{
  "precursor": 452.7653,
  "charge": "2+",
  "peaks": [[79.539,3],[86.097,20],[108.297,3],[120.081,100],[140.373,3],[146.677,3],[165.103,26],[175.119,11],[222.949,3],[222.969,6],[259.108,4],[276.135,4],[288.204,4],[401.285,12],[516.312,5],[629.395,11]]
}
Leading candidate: FQLDLIR, probability 0.99
Elemental formula: C42H69N11O11; Monoisotopic mass: 903.5178 Da; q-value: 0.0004; Species: Sordaria macrospora
Ions assigned: immonium F 120.081, immonium L/I 86.097, y(3)+ 401.285, y(5)+ 629.395, y(1)+ 175.119, y(4)+ 516.312, b(2)+ 276.135, b(2)-NH3+ 259.108, y(2)+ 288.204

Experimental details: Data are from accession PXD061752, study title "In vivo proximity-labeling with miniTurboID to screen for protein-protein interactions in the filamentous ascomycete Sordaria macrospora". Biological source: Sordaria macrospora. Sample details: material: mycelium, biotin affinity-enriched proteins; medium: Biomalt maize medium. The protease here was trypsin. MS used: Q Exactive HF. Charge deconvolution was applied to those fragments whose charge was readable.